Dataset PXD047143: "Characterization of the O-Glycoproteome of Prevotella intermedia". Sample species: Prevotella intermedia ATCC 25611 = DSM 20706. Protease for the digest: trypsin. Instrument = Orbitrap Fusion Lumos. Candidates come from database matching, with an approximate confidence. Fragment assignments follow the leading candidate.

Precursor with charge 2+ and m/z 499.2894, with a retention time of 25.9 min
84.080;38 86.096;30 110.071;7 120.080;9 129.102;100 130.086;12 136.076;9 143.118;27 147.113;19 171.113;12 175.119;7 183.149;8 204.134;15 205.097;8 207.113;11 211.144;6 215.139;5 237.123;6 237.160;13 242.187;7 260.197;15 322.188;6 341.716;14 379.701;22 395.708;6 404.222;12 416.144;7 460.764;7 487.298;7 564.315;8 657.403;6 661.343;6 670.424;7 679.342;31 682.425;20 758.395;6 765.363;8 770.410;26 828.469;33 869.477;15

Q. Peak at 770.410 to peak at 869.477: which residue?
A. Observed 99.067, residue mass 99.068, matched to valine (V).

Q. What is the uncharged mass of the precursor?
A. Subtract 1.00728 from the m/z and multiply the result by 2: 996.564 Da.

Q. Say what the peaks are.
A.
* 147.113 = y1
* 260.197 = y2
* 770.410 = y6
* 869.477 = y7
* 129.102 = y1-H2O
* 130.086 = y1-NH3
* 242.187 = y2-H2O
* 211.144 = b2-NH3
* 84.080 = imm(K-NH3)
* 86.096 = imm(L/I)
* 120.080 = imm(F)
* 136.076 = imm(Y)

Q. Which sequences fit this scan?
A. KVFYAELK
ID confidence: 99%

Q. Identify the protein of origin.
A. Transglutaminase (CTI18_08660, A0A2G8ID53), residues 107 to 114; the same sequence is also encoded elsewhere (other genes: 13).